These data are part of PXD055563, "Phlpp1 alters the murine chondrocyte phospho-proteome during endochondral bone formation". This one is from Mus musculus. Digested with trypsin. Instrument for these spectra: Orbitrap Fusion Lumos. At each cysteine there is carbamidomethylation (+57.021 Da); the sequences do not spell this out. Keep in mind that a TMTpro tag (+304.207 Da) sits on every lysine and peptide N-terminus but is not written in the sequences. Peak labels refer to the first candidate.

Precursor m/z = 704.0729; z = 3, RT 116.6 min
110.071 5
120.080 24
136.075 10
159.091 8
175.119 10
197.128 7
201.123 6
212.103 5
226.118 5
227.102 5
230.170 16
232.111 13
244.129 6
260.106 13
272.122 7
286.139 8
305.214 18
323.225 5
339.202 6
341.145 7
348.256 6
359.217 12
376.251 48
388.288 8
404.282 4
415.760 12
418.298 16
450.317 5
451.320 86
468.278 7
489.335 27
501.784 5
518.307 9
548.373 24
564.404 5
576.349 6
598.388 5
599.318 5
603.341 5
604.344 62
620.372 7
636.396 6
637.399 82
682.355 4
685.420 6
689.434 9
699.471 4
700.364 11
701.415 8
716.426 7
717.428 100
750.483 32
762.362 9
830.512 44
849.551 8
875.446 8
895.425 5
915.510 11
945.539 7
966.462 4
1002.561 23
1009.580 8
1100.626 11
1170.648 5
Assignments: 159.09 [immonium W]; 232.11 [int VC-CO]; 260.11 [int VC]; 272.12 [int N[Deamidated]GV]; 286.14 [int LN[Deamidated]G]; 305.21 [cleaved tag]; 348.26 [a1]; 376.25 [b1]; 451.32 [y1]; 576.35 [a3]; 604.34 [b3]; 620.37 [y2-NH3]; 637.40 [y2]; 689.43 [a4]; 717.43 [b4]; 750.48 [y3]; 830.51 [b5]; 849.55 [y4]; 945.54 [b6]; 1002.56 [b7]; 1009.58 [y5]
Candidate: APMILN[Deamidated]GVCVIWK (confidence 99%)
Modified residues: deamidation on N6; Formula: C85[13C]14H162N18[15N]4O23S2; Explained intensity: 62%; Taxon: Mus musculus; Residues whose order the peaks leave open: P2-M3